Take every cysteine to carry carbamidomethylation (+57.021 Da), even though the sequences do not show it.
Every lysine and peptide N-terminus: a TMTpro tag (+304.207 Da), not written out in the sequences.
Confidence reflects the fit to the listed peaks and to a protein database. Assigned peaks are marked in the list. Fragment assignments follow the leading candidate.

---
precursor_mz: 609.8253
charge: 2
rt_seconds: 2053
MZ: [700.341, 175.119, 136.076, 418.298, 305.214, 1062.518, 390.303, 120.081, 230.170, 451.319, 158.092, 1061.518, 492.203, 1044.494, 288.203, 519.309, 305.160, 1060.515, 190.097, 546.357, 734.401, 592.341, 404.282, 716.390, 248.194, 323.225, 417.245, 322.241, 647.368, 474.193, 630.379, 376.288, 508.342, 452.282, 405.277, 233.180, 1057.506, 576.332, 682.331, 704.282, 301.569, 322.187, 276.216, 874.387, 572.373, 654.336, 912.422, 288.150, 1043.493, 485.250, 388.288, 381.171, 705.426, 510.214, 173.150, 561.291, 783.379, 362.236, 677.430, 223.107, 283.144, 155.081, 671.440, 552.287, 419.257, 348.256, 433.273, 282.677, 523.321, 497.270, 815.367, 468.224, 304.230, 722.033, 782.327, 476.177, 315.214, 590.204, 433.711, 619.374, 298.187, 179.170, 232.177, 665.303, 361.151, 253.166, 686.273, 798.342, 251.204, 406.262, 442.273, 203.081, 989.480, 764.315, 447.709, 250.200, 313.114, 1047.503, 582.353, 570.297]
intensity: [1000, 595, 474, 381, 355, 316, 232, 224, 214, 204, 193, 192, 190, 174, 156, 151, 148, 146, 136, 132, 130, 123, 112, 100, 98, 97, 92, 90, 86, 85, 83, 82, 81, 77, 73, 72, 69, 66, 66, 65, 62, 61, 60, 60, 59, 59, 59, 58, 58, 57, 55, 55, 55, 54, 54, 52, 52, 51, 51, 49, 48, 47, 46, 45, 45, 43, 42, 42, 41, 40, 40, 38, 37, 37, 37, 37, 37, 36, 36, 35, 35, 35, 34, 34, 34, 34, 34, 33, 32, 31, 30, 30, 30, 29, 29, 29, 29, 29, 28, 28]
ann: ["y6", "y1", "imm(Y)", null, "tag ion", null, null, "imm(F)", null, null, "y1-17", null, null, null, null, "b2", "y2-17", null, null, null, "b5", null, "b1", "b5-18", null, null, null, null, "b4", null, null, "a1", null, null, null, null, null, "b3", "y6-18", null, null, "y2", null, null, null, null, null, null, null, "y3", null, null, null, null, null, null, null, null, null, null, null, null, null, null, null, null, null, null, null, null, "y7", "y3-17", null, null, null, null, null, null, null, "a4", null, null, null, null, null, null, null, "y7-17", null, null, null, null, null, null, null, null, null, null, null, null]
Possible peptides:
#1 VDGASYFR - 0.99
PTMs: only the fixed ones | Precursor error: -0.4 ppm | Matched intensity: 41% | Cleavages seen: 7 of 7 | Source protein: Voltage-dependent R-type calcium channel subunit alpha-1E (Cacna1e, Q07652) | Location: 403-410 | Residues the ladder does not order: none

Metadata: This one is from Rattus norvegicus. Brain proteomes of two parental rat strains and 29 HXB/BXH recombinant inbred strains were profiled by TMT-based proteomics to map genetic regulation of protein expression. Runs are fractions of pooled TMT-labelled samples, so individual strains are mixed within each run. The sample: material: whole brain. Proteins were digested with trypsin. Acquisition: HCD on Orbitrap Fusion.